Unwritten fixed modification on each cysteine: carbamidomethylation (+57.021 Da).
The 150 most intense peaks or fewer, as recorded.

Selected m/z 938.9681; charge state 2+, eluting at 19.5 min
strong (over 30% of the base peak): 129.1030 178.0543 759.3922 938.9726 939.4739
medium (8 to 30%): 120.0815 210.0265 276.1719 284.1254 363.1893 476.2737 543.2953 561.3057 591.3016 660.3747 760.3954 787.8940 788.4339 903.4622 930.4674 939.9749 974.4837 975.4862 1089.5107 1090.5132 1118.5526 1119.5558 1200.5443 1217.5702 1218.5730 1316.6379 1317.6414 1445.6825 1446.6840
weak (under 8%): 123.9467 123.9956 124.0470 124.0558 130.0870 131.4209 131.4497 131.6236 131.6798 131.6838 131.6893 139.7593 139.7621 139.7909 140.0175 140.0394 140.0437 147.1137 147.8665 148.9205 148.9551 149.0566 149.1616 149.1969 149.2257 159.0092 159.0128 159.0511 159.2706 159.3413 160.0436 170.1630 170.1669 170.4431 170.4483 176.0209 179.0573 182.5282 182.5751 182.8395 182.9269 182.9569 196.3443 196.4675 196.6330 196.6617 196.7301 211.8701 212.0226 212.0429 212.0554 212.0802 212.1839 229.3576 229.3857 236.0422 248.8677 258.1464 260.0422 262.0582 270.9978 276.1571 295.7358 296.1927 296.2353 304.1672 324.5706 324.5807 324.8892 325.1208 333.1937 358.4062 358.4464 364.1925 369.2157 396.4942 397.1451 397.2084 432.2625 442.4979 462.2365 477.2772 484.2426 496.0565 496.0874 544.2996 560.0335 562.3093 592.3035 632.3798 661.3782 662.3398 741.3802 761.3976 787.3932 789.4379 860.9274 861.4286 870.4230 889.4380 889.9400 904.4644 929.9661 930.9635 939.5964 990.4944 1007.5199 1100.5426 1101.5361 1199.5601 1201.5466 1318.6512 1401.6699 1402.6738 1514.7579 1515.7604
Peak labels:
147.11: y1 +K
276.16: y2 +E
363.19: y3 +S
476.27: y4 +I
591.30: y5 +D
662.34: y6 +A
759.39: y7 +P
974.48: y9 +SQ
1089.51: y10 +D
1217.57: y11 +Q
1316.64: y12 +V
1445.68: y13 +E
787.39: y14^2 +K
860.93: y15^2 +F
889.44: y16^2 +G
304.17: b3 +VGF
432.26: b4 +K
561.31: b5 +E
660.37: b6 +V
788.43: b7 +Q
903.46: b8 +D
990.49: b9 +S
1118.55: b10 +Q
1401.67: b13 +PAD
1514.76: b14 +I
130.09: y1-NH3
258.15: y2-H2O
741.38: y7-H2O
870.42: y8-NH3
1199.56: y11-H2O
1200.54: y11-NH3
543.30: b5-H2O
1100.54: b10-H2O
129.10: a2
276.17: a3
632.38: a6
929.97: parent-H2O^2
930.47: parent-NH3^2
938.97: parent^2
284.13: PAD internal
333.19: GFK internal
397.21: PADI internal
462.24: GFKE internal
484.24: PADIS internal
120.08: imm(F)
364.19: y3 13C
477.28: y4 13C
544.30: b5-H2O 13C
562.31: b5 13C
592.30: y5 13C
661.38: b6 13C
760.40: y7 13C
761.40: y7 13C2
787.89: y14^2 13C
789.44: b7 13C
889.94: y16^2 13C
904.46: b8 13C
930.96: parent-NH3^2 13C
939.47: parent^2 13C
939.97: parent^2 13C2
975.49: y9 13C
1090.51: y10 13C
1119.56: b10 13C
1201.55: y11-NH3 13C
1218.57: y11 13C
1317.64: y12 13C
1318.65: y12 13C2
1402.67: b13 13C
1446.68: y13 13C
1515.76: b14 13C
Call: VGFKEVQDSQPADISEK (prob. 0.99)
Modified residues: none; Error: +0.1 ppm; Bonds covered: 16 of 16; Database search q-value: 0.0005; Protein match: Bifunctional protein FolD (folD, Q1Q648); Residues: 61-77; Protein's organism: Kuenenia stuttgartiensis; Precursor neutral mass: 1875.922 Da; Order not shown by the fragments: none

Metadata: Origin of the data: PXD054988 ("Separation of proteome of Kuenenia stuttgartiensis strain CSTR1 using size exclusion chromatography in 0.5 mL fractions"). The sample analysed here came from Candidatus Kuenenia stuttgartensis. Sample conditions: run type: fraction series; strain: CSTR1; material: cell extract; extract: size exclusion fraction F17 (0.5 mL); fraction: F17. The proteins had been digested by trypsin. Measured on Orbitrap Fusion (HCD).